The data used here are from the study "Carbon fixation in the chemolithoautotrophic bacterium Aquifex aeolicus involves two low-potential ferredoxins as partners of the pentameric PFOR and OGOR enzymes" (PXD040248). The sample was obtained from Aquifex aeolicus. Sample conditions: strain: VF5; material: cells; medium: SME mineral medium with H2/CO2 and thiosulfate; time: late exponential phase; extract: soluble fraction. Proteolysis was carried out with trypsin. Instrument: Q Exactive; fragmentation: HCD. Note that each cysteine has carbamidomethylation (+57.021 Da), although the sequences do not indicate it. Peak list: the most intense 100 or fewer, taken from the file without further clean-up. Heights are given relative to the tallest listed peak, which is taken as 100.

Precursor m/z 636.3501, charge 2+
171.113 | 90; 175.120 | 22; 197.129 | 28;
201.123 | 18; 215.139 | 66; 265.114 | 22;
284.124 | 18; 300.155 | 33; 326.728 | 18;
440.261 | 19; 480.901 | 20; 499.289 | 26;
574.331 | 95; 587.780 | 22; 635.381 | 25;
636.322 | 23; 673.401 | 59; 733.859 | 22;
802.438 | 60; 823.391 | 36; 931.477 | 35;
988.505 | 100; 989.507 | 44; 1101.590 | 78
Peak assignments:
574.331 → y6
673.401 → y7 +V
802.438 → y8 +E
931.477 → y9 +E
988.505 → y10 +G
1101.590 → y11 +L
171.113 → b2 +AV
300.155 → int. LGE
989.507 → y10 isotope
Likeliest peptide: AVLGEEVGSVVRG
Posterior probability: 0.99
Other candidates: nothing close
Molecular formula: C54H94N16O19
Monoisotopic mass: 1270.6881 Da
Mass error: -1.9 ppm
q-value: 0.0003
Source protein: Uridylate kinase (pyrH, O66929)
Protein positions: 228-240
Organism: Aquifex aeolicus
Measured neutral mass: 1270.686 Da